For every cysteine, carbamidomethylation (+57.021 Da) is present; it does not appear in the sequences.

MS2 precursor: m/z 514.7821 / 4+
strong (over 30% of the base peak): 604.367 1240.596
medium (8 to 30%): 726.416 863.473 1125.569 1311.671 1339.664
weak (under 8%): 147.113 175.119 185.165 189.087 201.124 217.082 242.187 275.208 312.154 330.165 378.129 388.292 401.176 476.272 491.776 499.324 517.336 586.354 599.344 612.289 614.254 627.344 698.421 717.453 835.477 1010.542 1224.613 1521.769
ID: DRELLVHFDDVISELKK
P(correct): 0.99
PTMs: none; Precursor error: -0.4 ppm; Share of listed intensity explained: 96%; Bond coverage: 13 of 16; Protein: Squalene synthase (SMACR_07413, A0A8S8ZKQ9); Precursor neutral mass: 2055.099 Da
Annotated peaks:
ion	m/z
b10	1240.596
y5	604.367
b11	1339.664
b9	1125.569
b7	863.473
b6	726.416
a11	1311.671
b5	627.344
y6	717.453
y3	388.292
y2	275.208
b8	1010.542
LK internal	242.187
SE internal	217.082
a6	698.421
y4	517.336
y1	147.113
ISE internal	330.165
FDD internal	378.129
b13-H2O	1521.769
a7	835.477
IS internal	201.124
SE-CO internal	189.087
y5-H2O	586.354
b10-NH3++	612.289
b3	401.176
y4-H2O	499.324
ISE-H2O internal	312.154

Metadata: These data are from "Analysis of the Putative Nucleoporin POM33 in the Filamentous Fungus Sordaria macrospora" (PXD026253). Species of origin: Sordaria macrospora. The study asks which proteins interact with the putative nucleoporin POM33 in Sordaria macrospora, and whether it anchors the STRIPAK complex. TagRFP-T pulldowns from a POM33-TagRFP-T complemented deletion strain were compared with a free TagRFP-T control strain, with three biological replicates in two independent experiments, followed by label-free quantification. Experimental condition: material: mycelium; medium: biomalt maize medium (BMM), liquid; time: 3 days growth; extract: anti-TagRFP-T pulldown, in-gel tryptic digest. Proteolysis was carried out with trypsin. MS/MS acquired on Q Exactive HF. The software merged each recognised isotope cluster into one peak at charge 1.